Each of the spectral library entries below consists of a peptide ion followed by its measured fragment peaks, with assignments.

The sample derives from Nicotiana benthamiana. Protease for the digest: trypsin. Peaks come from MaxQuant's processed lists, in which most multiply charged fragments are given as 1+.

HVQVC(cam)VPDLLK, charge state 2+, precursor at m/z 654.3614
```
110.07 : 0.12 (H immonium)
120.08 : 0.08
129.10 : 0.26 (y1-H2O)
130.09 : 0.05 (y1-NH3)
136.08 : 0.04
143.12 : 0.04
147.11 : 0.13 (y1)
171.11 : 0.11
200.14 : 0.05
209.14 : 0.16 (a2)
237.13 : 0.15 (b2)
260.20 : 0.04 (y2)
272.10 : 0.04
294.18 : 0.10
333.19 : 0.07
347.18 : 0.04 (b3-H2O)
361.19 : 0.09
484.26 : 0.07
498.20 : 0.05
585.36 : 0.10 (y5)
611.28 : 0.04
624.29 : 0.04 (b5)
671.31 : 0.04
721.33 : 0.07
723.36 : 0.09 (b6)
792.37 : 0.12
844.46 : 0.04 (y7)
863.41 : 0.14
897.41 : 0.06
915.42 : 0.05
933.45 : 0.06
934.44 : 0.18
943.53 : 0.06 (y8)
1048.52 : 0.09 (b9)
1054.56 : 0.06 (y9-NH3)
1071.59 : 0.17 (y9)
1170.66 : 0.05 (y10)
1273.62 : 0.04
1307.71 : 1.00 (precursor)
1544.72 : 0.06
```
Confidence: secure, 99%

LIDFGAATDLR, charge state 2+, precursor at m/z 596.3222
```
110.07 : 0.11
120.08 : 0.70 (F immonium)
127.09 : 0.13
136.08 : 0.50
155.08 : 0.32
173.13 : 0.21
175.12 : 0.16 (y1)
187.14 : 0.11
199.18 : 0.63 (a2)
227.18 : 0.17 (b2)
249.16 : 0.33
263.14 : 0.42
270.11 : 0.45
277.15 : 0.17
288.20 : 0.25 (y2)
320.16 : 0.55
341.18 : 0.17
342.20 : 0.21 (b3)
369.18 : 0.12
399.21 : 0.13
512.29 : 0.16
575.31 : 0.11 (y5)
580.28 : 0.29
675.36 : 0.32
703.37 : 0.43 (y7)
786.41 : 0.16
822.42 : 0.59
850.44 : 0.34 (y8)
915.45 : 0.35
921.49 : 0.17
965.47 : 1.00 (y9)
1036.52 : 0.19
1093.54 : 0.39
1190.59 : 0.52
1194.67 : 0.24
1399.46 : 0.11
1427.46 : 0.18
1512.54 : 0.15
1626.59 : 0.23
1654.58 : 0.16
```
Confidence: secure, 99%

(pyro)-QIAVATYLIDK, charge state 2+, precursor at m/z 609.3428
```
120.08 : 0.10
123.08 : 0.03
129.10 : 0.06 (y1-H2O)
130.09 : 0.04 (y1-NH3)
136.08 : 0.07 (Y immonium)
143.12 : 0.24 (int. AV-CO)
144.08 : 0.04
147.11 : 0.08 (y1)
171.11 : 0.12 (int. AV)
175.12 : 0.03
197.13 : 0.09 (a2)
225.12 : 0.03 (b2)
262.14 : 0.15 (y2)
265.12 : 0.04 (int. TY)
268.17 : 0.06 (a3)
277.16 : 0.03 (int. YL)
296.16 : 0.23 (b3)
318.14 : 0.07 (int. ATY-H2O)
336.16 : 0.07 (int. ATY)
355.07 : 0.11
367.23 : 0.26 (a4)
375.22 : 0.17 (y3)
378.20 : 0.07 (b4-NH3)
395.23 : 0.18 (b4)
421.24 : 0.04
450.24 : 0.03
452.76 : 0.03 (y8-H2O 2+)
466.27 : 0.04 (b5)
488.31 : 0.09 (y4)
549.30 : 0.03 (b6-H2O)
562.32 : 0.04
651.37 : 0.13 (y5)
712.36 : 0.03 (b7-H2O)
752.42 : 0.35 (y6)
805.45 : 0.17 (y7-H2O)
823.46 : 1.00 (y7)
850.44 : 0.07
897.47 : 0.13
922.52 : 0.08 (y8)
1226.48 : 0.04
```
Confidence: secure, 99%